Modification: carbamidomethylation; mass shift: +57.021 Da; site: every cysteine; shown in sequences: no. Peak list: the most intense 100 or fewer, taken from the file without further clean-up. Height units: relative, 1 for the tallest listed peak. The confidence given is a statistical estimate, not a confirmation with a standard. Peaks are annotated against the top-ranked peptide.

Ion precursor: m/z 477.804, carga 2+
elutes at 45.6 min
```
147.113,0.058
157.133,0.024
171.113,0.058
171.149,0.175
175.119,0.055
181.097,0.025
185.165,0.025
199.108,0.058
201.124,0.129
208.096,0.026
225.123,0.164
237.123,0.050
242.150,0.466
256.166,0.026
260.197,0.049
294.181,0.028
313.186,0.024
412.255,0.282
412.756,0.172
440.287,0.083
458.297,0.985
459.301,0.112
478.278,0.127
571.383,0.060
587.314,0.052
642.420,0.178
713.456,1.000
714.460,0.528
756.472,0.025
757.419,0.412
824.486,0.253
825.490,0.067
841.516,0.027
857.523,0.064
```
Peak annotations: y1+ at 147.113 | internal PT-CO at 171.113 | internal PT-H2O at 181.097 | internal PT at 199.108 | b2-NH3+ at 225.123 | b2+ at 242.150 | internal AAL at 256.166 | y2+ at 260.197 | b3+ at 313.186 | y8-H2O++ at 412.255 | y8-H2O++ M+1 at 412.756 | y4-H2O+ at 440.287 | y4+ at 458.297 | y4+ M+1 at 459.301 | y5+ at 571.383 | y6+ at 642.420 | y7+ at 713.456 | y7+ M+1 at 714.460 | y8-NH3+ at 824.486 | y8-NH3+ M+1 at 825.490 | y8+ at 841.516
Leading candidate: IQAALPTLK
Reliability: very high
Lower-ranked matches: none
Elemental formula: C44H79N11O12
Monoisotopic mass: 953.5910 Da
Matched intensity: 80%
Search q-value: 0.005

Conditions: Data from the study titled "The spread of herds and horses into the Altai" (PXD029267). Ancient human dental calculus from Bronze and Iron Age burials was analysed by shotgun proteomics to detect dietary (dairy) proteins and their animal sources over time. Samples span the Early Bronze Age to the Late Iron Age, and some individuals were extracted twice with different protocols. Conditions of this sample: organism: Homo sapiens; material: dental calculus (ancient). Proteolytic enzyme: trypsin. Mass spectrometer used: Q Exactive HF.